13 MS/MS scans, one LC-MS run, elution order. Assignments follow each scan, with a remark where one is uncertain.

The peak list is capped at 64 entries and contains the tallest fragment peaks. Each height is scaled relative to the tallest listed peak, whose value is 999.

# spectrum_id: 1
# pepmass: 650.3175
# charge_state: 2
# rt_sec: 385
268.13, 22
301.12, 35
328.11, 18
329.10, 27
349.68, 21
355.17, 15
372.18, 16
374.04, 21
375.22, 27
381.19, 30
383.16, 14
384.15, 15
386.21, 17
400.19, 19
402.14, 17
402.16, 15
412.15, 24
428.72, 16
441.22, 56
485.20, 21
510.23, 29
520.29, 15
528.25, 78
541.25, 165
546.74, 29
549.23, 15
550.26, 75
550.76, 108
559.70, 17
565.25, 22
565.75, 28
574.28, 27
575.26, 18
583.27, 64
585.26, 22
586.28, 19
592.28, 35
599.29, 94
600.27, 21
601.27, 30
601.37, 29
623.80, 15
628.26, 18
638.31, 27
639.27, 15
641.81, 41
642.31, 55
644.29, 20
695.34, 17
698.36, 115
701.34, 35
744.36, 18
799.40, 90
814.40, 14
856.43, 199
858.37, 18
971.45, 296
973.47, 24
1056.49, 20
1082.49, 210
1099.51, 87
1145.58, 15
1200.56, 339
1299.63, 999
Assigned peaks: 441.22 (y3 +HER), 528.25 (y4 +S), 599.29 (y5 +A), 698.36 (y6 +V), 349.68 (y6++), 799.40 (y7 +T), 856.43 (y8 +G), 428.72 (y8++), 971.45 (y9 +N[Deamidated]), 1099.51 (y10 +Q), 550.26 (y10++), 1200.56 (y11 +T), 701.34 (b7), 1082.49 (y10-NH3), 541.25 (y10-H2O++), 585.26 (b6-NH3), 641.81 (precursor-NH3++), 1299.63 (precursor), 402.16 (internal-TQN[Deamidated]G), 642.31 (precursor-NH3++ iso1)
Interpretation: VTQN[Deamidated]GTVASHER [secure]

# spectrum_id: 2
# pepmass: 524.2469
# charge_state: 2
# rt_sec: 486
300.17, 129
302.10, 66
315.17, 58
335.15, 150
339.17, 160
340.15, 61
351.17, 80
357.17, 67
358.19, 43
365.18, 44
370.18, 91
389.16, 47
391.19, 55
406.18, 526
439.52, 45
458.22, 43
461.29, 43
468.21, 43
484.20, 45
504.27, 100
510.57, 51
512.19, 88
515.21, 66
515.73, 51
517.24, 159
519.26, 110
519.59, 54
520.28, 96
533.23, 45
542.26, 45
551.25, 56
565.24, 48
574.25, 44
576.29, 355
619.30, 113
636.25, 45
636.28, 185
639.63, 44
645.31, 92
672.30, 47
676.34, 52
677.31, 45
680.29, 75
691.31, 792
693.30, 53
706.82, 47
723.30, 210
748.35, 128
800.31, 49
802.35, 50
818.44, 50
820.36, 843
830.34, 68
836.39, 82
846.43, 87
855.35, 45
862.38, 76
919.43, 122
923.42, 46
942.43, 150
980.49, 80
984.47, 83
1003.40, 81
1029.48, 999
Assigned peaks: 335.15 (y2 +C[Carbamidomethyl]R), 406.18 (y3 +A), 519.26 (y4 +I), 576.29 (y5 +G), 691.31 (y6 +N[Deamidated]), 820.36 (y7 +E), 919.43 (y8 +V), 357.17 (b3 +QVE), 389.16 (y3-NH3), 802.35 (y7-H2O), 339.17 (b3-H2O), 340.15 (b3-NH3), 512.19 (b5-NH3), 855.35 (b8-H2O), 515.73 (precursor-NH3++), 302.10 (internal-EN[Deamidated]G)
Interpretation: QVEN[Deamidated]GIAC[Carbamidomethyl]R [secure]

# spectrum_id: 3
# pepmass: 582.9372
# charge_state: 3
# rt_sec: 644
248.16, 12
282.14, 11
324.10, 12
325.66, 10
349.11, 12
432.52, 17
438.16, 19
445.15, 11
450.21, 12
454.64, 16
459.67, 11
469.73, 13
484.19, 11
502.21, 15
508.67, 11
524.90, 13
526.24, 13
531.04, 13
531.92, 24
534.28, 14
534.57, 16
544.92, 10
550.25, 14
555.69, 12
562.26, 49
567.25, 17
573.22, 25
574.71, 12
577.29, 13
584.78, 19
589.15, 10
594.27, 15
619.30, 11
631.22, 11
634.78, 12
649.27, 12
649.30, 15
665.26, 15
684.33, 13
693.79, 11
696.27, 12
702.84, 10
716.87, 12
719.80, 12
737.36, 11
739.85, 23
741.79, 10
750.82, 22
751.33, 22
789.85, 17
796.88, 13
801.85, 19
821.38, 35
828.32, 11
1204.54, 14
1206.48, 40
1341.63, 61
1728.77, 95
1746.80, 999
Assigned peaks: 248.16 (y2 +TK), 684.33 (y5 +C[Carbamidomethyl]YI), 821.38 (y6 +H), 1341.63 (y11), 739.85 (y12++ +H), 796.88 (y13++ +N), 562.26 (b6), 649.30 (b7 +S), 693.79 (b12++), 1206.48 (b11-NH3), 534.28 (a6), 1746.80 (precursor)
Interpretation: PGNHGVSYNHC[Carbamidomethyl]YITK [probable]

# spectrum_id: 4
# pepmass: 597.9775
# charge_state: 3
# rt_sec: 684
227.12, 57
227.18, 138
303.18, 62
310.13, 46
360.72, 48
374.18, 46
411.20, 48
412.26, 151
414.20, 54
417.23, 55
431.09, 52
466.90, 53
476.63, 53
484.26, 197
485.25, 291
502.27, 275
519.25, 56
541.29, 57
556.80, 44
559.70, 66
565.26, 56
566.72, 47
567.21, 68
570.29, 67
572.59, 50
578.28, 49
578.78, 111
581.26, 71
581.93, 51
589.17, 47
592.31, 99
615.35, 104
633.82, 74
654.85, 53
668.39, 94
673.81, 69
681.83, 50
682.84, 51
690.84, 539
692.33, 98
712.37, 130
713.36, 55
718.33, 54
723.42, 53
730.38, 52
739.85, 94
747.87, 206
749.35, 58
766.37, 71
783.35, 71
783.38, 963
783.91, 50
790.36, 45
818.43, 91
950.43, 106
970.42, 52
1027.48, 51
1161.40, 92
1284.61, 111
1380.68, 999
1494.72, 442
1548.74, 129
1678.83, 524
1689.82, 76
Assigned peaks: 303.18 (y2 +QR), 502.27 (y4 +AQ), 615.35 (y5 +I), 730.38 (y6 +D), 1027.48 (y9 +D[Dehydrated]EA), 1380.68 (y12 +PQK), 690.84 (y12++), 1494.72 (y13 +N), 747.87 (y13++), 783.38 (y14++ +A), 1678.83 (y15 +L), 227.18 (b2 +IL), 412.26 (b4 +AN), 414.20 (y3-NH3), 484.26 (y4-H2O), 485.25 (y4-NH3), 712.37 (y6-H2O), 713.36 (y6-NH3), 681.83 (y12-H2O++), 1548.74 (y14-NH3), 592.31 (precursor-NH3+++), 411.20 (internal-ANPQ)
Interpretation: ILANPQKD[Dehydrated]EADIAQQR [uncertain]; alternatively ILANPQKDE[Dehydrated]ADIAQQR [outside chance]; alternatively ILANPQKDEAD[Dehydrated]IAQQR [outside chance]

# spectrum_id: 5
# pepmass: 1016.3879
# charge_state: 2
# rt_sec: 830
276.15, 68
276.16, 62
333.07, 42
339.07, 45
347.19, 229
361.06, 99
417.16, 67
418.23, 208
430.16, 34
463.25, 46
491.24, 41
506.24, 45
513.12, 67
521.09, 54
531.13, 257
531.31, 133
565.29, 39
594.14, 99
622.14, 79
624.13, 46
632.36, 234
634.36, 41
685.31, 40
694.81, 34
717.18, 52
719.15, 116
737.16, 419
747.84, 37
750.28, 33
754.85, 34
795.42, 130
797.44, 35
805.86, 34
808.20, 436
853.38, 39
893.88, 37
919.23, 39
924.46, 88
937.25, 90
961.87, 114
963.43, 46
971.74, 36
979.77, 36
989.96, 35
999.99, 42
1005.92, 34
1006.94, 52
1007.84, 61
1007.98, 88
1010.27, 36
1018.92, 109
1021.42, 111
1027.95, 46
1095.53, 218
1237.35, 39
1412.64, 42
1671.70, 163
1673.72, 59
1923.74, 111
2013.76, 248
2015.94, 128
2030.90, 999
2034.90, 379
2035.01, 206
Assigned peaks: 276.16 (y2 +EK), 347.19 (y3 +A), 418.23 (y4 +A), 531.31 (y5 +I), 632.36 (y6 +T), 795.42 (y7 +Y), 924.46 (y8 +E), 1095.53 (y10 +GN), 1671.70 (y15), 361.06 (b3 +C[Pyro-carbamidomethyl]GC[Carbamidomethyl]), 521.09 (b4 +C[Carbamidomethyl]), 622.14 (b5 +T), 737.16 (b6 +D), 808.20 (b7 +A), 937.25 (b8 +E), 1237.35 (b11 +GNE), 747.84 (y14-NH3++), 719.15 (b6-H2O), 919.23 (b8-H2O), 333.07 (a3), 594.14 (a5), 430.16 (internal-EGNE)
Interpretation: C[Pyro-carbamidomethyl]GC[Carbamidomethyl]C[Carbamidomethyl]TDAEGNEYTIAAEK [favoured]

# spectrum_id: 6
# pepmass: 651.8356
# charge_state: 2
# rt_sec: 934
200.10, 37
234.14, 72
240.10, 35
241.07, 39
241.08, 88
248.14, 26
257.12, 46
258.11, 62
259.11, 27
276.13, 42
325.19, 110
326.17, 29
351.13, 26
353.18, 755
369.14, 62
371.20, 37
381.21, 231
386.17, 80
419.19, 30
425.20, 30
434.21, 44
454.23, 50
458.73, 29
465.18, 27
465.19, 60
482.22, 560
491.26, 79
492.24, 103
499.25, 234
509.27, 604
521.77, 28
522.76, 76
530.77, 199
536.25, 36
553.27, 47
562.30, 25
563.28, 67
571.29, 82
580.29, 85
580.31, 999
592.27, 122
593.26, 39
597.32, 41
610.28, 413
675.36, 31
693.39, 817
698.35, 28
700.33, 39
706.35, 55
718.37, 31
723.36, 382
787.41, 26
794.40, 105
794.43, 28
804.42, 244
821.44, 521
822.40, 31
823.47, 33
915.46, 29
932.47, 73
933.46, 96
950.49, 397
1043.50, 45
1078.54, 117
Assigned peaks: 234.14 (y2 +SK), 381.21 (y3 +F), 509.27 (y4 +Q), 580.31 (y5 +A), 693.39 (y6 +L), 821.44 (y7 +Q), 950.49 (y8 +E), 1078.54 (y9 +Q), 353.18 (b3 +[Glu->pyro-Glu]-ELQ), 482.22 (b4 +E), 610.28 (b5 +Q), 723.36 (b6 +L), 794.40 (b7 +A), 491.26 (y4-H2O), 492.24 (y4-NH3), 562.30 (y5-H2O), 563.28 (y5-NH3), 804.42 (y7-NH3), 932.47 (y8-H2O), 933.46 (y8-NH3), 530.77 (y9-H2O++), 465.19 (b4-NH3), 592.27 (b5-H2O), 593.26 (b5-NH3), 325.19 (a3), 454.23 (a4), 200.10 (internal-AQ), 276.13 (internal-QF), 386.17 (internal-QEQ), 499.25 (internal-LQEQ)
Interpretation: [Glu->pyro-Glu]-ELQEQLAQFSK [favoured]

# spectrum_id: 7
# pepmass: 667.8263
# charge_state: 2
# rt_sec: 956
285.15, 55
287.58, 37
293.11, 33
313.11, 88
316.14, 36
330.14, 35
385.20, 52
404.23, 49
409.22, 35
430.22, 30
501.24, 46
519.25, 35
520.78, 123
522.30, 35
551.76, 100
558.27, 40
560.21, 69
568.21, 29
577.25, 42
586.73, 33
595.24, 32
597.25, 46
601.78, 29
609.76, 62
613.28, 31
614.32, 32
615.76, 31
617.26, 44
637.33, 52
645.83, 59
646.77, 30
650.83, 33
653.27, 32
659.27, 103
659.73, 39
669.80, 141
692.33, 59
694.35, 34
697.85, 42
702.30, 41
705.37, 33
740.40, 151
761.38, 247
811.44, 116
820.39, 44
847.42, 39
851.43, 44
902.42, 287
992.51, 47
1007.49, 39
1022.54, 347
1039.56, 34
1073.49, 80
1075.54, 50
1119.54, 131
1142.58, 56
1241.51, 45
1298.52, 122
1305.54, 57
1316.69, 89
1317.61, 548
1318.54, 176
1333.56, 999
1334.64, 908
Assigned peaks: 409.22 (y3 +AYR), 522.30 (y4 +L), 740.40 (y6 +AF), 811.44 (y7 +A), 1022.54 (y9 +PN), 1119.54 (y10 +N[Ammonia-loss]), 313.11 (b3 +TNN[Ammonia-loss]), 595.24 (b6 +PNA), 551.76 (y10-NH3++), 1334.64 (precursor)
Interpretation: TNN[Ammonia-loss]PNAAFLAYR [uncertain]; alternatively TN[Ammonia-loss]NPNAAFLAYR [outside chance]

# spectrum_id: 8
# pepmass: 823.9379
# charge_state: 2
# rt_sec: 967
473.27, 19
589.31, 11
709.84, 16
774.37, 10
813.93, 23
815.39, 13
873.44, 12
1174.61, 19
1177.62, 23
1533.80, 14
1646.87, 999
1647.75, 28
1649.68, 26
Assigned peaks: 473.27 (y4), 1177.62 (y10), 589.31 (y10++), 1533.80 (y14), 1174.61 (b11), 1646.87 (precursor)
Interpretation: LGLGEPHIEEVPTQK [uncertain]

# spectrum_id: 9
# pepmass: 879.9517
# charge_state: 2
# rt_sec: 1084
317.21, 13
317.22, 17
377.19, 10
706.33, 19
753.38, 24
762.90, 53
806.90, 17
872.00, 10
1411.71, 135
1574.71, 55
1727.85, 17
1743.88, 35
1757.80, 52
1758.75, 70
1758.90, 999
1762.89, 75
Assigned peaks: 317.22 (y3 +LGK), 1411.71 (y13), 762.90 (y14++ +L), 806.90 (b15++), 1758.90 (precursor)
Interpretation: YALPNVDATRPEDLGK [probable]

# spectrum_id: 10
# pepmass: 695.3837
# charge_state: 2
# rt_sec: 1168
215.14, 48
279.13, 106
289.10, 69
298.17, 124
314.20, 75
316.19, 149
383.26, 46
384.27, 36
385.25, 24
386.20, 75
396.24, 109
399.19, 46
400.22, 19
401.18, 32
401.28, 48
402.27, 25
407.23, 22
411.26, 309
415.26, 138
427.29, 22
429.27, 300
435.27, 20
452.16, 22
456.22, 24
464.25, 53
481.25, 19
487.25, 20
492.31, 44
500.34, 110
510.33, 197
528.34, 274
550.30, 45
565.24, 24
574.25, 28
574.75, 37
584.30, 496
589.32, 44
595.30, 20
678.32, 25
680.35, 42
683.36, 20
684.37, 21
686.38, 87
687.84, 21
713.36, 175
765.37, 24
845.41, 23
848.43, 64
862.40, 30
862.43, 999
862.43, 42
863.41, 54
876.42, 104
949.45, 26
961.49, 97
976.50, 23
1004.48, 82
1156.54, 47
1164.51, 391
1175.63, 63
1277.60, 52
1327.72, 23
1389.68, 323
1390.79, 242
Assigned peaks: 279.13 (y2 +PY), 407.23 (y3 +K), 464.25 (y4 +G), 765.37 (y7 +SVD), 862.43 (y8 +P), 961.49 (y9 +V), 481.25 (y9++), 1175.63 (y11 +TL), 215.14 (b2 +TL), 316.19 (b3 +T), 429.27 (b4 +L), 528.34 (b5 +V), 298.17 (b3-H2O), 411.26 (b4-H2O), 510.33 (b5-H2O), 401.28 (a4), 500.34 (a5), 686.38 (precursor-H2O++), 314.20 (internal-TLV), 399.19 (internal-PSVD), 427.29 (internal-LTLV), 584.30 (internal-PSVDGK)
Interpretation: TLTLVPSVDGKPY [secure]

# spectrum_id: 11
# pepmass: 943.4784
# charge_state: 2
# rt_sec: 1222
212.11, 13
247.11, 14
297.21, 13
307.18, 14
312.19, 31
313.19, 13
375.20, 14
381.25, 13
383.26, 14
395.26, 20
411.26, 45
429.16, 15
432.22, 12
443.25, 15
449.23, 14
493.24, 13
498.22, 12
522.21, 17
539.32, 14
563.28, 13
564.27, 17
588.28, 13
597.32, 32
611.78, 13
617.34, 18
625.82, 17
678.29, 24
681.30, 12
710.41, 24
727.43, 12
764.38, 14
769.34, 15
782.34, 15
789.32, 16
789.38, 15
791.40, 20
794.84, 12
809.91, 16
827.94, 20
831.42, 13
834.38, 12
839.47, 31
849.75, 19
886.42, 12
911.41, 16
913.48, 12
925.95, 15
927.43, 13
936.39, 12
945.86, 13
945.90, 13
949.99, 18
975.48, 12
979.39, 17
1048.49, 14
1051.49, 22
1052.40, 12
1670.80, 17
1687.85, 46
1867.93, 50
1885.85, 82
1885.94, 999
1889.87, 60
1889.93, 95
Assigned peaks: 563.28 (y5), 678.29 (y6 +D), 791.40 (y7 +L), 1048.49 (y9 +EQ), 1687.85 (y15), 312.19 (b3 +PTL), 411.26 (b4 +V), 597.32 (b6 +AD), 710.41 (b7 +L), 432.22 (y4-NH3), 1670.80 (y15-NH3), 383.26 (a4), 1885.94 (precursor)
Interpretation: PTLVADLQEQLDNTNSK [probable]

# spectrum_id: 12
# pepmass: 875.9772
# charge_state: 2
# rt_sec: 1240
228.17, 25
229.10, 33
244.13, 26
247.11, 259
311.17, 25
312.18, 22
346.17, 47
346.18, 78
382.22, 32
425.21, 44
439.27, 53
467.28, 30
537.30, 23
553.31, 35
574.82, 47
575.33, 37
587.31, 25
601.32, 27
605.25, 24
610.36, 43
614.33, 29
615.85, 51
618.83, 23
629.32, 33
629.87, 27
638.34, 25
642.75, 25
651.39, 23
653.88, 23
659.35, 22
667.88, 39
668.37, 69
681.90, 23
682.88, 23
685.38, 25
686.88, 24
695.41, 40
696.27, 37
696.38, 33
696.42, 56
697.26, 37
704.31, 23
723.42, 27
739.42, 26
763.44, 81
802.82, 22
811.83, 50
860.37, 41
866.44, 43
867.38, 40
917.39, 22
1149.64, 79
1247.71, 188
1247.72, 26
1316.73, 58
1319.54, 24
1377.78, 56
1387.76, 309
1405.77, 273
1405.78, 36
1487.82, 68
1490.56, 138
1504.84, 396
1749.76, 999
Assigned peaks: 247.11 (y2 +PM), 346.18 (y3 +V), 439.27 (b4), 553.31 (b5 +N), 763.44 (b7 +PL), 467.28 (b9++ +IG), 574.82 (b12++ +SAG), 1247.71 (b13 +V), 667.88 (b14++ +S), 1405.78 (b15 +A), 1504.84 (b16 +V), 537.30 (b11-H2O++), 615.85 (b13-NH3++), 1316.73 (b14-H2O), 1387.76 (b15-H2O), 1487.82 (b16-NH3), 1377.78 (a15), 244.13 (internal-GVS), 425.21 (internal-NPVN)
Interpretation: KNPVNPLIGSAGVSAVPM [secure]

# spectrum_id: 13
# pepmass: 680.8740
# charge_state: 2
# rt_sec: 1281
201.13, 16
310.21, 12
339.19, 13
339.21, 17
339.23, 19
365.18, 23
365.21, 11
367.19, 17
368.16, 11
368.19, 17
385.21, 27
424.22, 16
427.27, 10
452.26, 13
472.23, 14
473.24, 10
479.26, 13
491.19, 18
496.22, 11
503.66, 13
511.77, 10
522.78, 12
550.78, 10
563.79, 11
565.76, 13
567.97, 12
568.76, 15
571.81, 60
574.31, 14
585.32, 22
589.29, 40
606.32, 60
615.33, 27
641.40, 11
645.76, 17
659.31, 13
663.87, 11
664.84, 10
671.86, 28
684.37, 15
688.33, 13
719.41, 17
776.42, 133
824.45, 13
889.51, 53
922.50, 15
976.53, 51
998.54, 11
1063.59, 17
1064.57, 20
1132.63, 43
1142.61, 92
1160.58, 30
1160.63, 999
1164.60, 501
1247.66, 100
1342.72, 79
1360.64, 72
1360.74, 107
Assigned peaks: 365.18 (y2 +W[Dioxidation]K), 606.32 (y4 +QL), 719.41 (y5 +L), 776.42 (y6 +G), 889.51 (y7 +L), 976.53 (y8 +S), 1063.59 (y9 +S), 1160.63 (y10 +P), 1247.66 (y11 +S), 201.13 (b2 +LS), 385.21 (b4 +PS), 472.23 (b5 +S), 585.32 (b6 +L), 589.29 (y4-NH3), 1142.61 (y10-H2O), 571.81 (y10-H2O++), 615.33 (y11-H2O++), 367.19 (b4-H2O), 671.86 (precursor-H2O++), 1360.74 (precursor)
Interpretation: LSPSSLGLQLW[Dioxidation]K [probable]

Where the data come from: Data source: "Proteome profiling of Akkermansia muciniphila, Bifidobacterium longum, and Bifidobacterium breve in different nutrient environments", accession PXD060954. Material from Akkermansia muciniphila ATCC BAA-835 was analysed. Recorded for this sample: strain: ATCC BAA-835; treatment: monoculture; medium: BHI base medium; material: cell pellet; time: 24 h. The proteins underwent trypsin digestion. Data acquired on timsTOF Pro.